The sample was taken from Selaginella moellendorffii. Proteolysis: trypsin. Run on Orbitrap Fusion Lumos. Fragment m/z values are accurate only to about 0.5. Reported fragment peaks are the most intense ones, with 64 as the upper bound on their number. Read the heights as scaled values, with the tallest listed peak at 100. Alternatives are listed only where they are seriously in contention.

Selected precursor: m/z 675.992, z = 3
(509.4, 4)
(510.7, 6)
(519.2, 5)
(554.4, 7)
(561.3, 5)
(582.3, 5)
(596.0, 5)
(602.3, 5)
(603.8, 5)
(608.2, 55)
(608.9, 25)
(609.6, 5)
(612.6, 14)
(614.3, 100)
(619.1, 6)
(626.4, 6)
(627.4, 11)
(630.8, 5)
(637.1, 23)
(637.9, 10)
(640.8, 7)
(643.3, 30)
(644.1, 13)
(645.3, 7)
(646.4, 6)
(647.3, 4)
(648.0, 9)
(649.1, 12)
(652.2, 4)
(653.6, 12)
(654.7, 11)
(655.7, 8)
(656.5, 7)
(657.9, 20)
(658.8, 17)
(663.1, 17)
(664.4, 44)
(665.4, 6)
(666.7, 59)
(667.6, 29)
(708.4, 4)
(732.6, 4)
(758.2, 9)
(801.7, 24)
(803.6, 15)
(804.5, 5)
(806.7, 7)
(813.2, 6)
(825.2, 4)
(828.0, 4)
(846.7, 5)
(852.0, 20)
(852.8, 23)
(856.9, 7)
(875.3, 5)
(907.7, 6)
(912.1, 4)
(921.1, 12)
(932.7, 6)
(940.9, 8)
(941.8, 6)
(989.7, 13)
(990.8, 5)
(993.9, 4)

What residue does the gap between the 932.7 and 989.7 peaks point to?
Peak-to-peak difference 57.0; matches glycine (G), residue mass 57.0.

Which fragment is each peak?
732.6 y7+, 932.7 y9+, 989.7 y10+, 758.2 y14++, 801.7 y15++, 852.0 y16++, 614.3 y17+++, 643.3 y18+++, 648.0 b12++, 940.9 b18++, 612.6 y12++ or b11++, 803.6 y8+ or b7+, 990.8 y10+ iso1

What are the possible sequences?
1. VSHTSYQPHGEAPLSSSNK, 0.95